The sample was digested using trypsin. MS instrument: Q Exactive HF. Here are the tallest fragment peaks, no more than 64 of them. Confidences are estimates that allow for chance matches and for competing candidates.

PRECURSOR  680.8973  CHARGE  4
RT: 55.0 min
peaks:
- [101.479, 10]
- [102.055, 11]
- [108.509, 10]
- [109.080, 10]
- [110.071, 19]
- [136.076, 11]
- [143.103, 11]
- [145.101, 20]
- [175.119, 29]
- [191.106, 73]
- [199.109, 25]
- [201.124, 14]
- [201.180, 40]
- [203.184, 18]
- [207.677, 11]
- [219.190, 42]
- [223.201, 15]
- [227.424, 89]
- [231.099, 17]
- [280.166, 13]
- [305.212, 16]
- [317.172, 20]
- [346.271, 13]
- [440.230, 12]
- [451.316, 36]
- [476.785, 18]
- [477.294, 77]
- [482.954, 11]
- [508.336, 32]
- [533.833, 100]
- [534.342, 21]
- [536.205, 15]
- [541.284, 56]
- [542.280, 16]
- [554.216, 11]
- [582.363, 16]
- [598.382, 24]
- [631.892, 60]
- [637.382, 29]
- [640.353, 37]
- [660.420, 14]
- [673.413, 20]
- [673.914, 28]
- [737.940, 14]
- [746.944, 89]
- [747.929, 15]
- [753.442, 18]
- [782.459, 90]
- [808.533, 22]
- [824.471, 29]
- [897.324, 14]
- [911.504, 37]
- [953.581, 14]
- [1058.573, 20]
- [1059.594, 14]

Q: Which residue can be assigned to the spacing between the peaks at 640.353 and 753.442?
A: Gap: 113.089 | Match: leucine or isoleucine (L/I) | Residue mass: 113.084

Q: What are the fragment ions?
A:
y1	175.12
y4	440.23
y5	541.28
y6	640.35
y7	753.44
y8	824.47
y9	911.50
y10	1058.57
b3	953.58
b3(2+)	477.29
b4(2+)	533.83
b5(2+)	582.36
b6(2+)	631.89
b8(2+)	746.94
b9(2+)	782.46
b7-H2O(2+)	673.41
b7-NH3(2+)	673.91
b8-H2O(2+)	737.94
int(VT)	201.12
int(TE)	231.10
immonium E	102.06
immonium H	110.07
tag ion	305.21

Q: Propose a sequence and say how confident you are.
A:
* (itraq8)-TK(itraq8)DLPVTEAVFSALVTGHAR	probable

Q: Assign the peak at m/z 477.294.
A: Ion: b3(2+). m/z: 477.294. Corresponds to the first 3 residues (TKD), charge 2+.

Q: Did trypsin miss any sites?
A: The peptide has 1, after K2.

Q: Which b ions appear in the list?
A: b3, b4, b5, b6, b8 and b9.

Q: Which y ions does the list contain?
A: y1, y4, y5, y6, y7, y8, y9 and y10.